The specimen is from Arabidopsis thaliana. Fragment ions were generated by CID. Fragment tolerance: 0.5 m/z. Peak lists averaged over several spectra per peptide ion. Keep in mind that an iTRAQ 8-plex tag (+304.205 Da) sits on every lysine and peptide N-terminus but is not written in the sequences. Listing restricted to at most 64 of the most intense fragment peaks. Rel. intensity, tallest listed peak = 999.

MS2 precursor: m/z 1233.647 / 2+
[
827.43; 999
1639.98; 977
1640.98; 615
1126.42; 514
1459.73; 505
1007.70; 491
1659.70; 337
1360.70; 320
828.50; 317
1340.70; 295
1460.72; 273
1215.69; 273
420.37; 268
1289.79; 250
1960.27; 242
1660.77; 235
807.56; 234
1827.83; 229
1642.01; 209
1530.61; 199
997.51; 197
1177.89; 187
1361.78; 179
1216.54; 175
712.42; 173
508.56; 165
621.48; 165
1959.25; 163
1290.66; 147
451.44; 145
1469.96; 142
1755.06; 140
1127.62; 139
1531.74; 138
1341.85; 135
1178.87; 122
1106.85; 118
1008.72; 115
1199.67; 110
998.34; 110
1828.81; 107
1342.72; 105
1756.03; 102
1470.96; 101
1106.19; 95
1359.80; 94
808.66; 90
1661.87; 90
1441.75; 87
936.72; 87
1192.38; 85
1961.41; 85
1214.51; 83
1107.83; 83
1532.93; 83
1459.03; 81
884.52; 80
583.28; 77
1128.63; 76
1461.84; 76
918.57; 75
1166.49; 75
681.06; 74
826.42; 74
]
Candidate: DYEDGLEYAVAESVIGK
ID confidence: very high
Could also be: none in contention
PTMs: only the fixed ones; Chemical formula: C96[13C]14H172N24[15N]2O37; Monoisotopic mass: 2465.2787 Da; Bonds covered: 15 of 16; Organism: Arabidopsis thaliana; Residues the ladder does not order: S13-V14
Fragment assignments:
b1: 420.37
y1: 451.44
y2: 508.56
b2: 583.28
y3: 621.48
b3: 712.42
y5: 807.56
y5 iso1: 808.66
b4: 827.43
b4 iso1: 828.50
b5: 884.52
y6-H2O: 918.57
y6: 936.72
b6: 997.51
b6 iso1: 998.34
y7: 1007.70
y7 iso1: 1008.72
y8: 1106.85
y8 iso1: 1107.83
b7: 1126.42
b7 iso1: 1127.62
y9: 1177.89
y9 iso1: 1178.87
b8: 1289.79
b8 iso1: 1290.66
y10: 1340.70
y10 iso1: 1341.85
b9: 1360.70
b9 iso1: 1361.78
b10-H2O: 1441.75
b10: 1459.73
b10 iso1: 1460.72
y11: 1469.96
y11 iso1: 1470.96
y13: 1639.98
y13 iso1: 1640.98
b12: 1659.70
b12 iso1: 1660.77
y14: 1755.06
y14 iso1: 1756.03
b14-H2O: 1827.83
b14-H2O iso1: 1828.81